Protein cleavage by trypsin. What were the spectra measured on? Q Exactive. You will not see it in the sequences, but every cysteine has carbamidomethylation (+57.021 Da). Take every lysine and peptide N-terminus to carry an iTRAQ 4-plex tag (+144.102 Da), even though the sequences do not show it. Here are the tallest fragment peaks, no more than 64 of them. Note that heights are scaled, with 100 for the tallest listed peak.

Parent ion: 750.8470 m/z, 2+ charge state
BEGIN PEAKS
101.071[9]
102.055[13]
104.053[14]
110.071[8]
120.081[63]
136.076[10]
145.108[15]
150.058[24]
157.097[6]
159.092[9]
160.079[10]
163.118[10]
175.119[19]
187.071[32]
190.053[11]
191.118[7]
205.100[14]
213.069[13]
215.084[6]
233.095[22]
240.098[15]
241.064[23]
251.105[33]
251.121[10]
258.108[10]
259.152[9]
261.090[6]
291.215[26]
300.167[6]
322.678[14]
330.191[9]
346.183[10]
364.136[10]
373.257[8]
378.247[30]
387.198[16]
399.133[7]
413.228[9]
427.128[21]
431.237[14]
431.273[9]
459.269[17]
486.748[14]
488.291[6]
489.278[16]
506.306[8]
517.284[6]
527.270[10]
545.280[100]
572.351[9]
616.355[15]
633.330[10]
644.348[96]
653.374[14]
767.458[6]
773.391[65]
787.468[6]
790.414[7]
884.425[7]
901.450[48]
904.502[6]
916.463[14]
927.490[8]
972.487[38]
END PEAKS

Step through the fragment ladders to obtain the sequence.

Neutral mass 1499.679 Da (precursor m/z 750.8470, 2+).

b ions: N-terminus first, starting mass one proton (1.007):
b1 259.152: +258.145 = N with the terminal +144.10
b2 330.191: +71.039 = A
b3 431.237: +101.046 = T
b4 545.280: +114.043 = N
b5 644.348: +99.068 = V
b6 773.391: +129.043 = E
b7 901.450: +128.059 = Q
b8 972.487: +71.037 = A
Gap from the last b ion to MH+ - H2O: 510.19 = unidentified residues

Combined: NATNVEQA[gap 510.19]. These steps give only the mass of each gap.

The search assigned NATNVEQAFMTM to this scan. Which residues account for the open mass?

510.19 Da is FMTM, whose residues add up to 510.197.
Peptide mass: 1499.687 Da (calculated).

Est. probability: 99%
Ions assigned: Imm-Q 101.071, Imm-E 102.055, Imm-M 104.053, Imm-F 120.081, cleaved tag 145.108, y1 150.058, y2-H2O 233.095, internal EQ-H2O 240.098, y2 251.105, internal EQ 258.108, b1 259.152, b2 330.191, y3-H2O 364.136, b3-H2O 413.228, b3 431.237, a4 517.284, b4-H2O 527.270, b4 545.280, a5 616.355, b5 644.348, b6 773.391, b7-NH3 884.425, b7 901.450, b8 972.487